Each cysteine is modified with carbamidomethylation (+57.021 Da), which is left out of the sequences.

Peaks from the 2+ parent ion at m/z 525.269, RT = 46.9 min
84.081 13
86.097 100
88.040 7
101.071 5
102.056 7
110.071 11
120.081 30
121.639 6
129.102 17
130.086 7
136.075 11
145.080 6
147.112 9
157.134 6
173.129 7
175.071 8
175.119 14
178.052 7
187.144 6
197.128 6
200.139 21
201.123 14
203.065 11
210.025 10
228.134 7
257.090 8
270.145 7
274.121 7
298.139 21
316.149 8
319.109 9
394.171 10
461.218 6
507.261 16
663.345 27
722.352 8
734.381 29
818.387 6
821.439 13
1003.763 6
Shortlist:
#1 DSLAGVLCSK - firm, 99%
Elemental formula: C43H76N12O16S; Calculated monoisotopic mass: 1048.5223 Da; Bonds covered: 6 of 9; Protein: Mannose-6-phosphate isomerase (ASPBRDRAFT_127322, A0A1L9UHV0); Residues the ladder does not order: D1-S2, G5-V6, C8-S9
Interpreted peaks:
immonium K-NH3 84.081
immonium L/I 86.097
a(1) 88.040
y(1)-H2O 129.102
y(1)-NH3 130.086
y(1) 147.112
internal SL-CO 173.129
a(2) 175.071
internal SL 201.123
b(2) 203.065
internal AGV 228.134
internal LC 274.121
b(3)-H2O 298.139
b(3) 316.149
y(3) 394.171
y(4) 507.261
y(6) 663.345
y(7) 734.381

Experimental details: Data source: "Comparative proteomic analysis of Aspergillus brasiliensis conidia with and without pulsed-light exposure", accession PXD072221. Organism: Aspergillus brasiliensis CBS 101740. The sample: strain: CBS 101740; material: conidia; treatment: untreated control; dose: 0 J/cm2. Protein digestion was performed with trypsin. For these measurements the instrument was Q Exactive HF.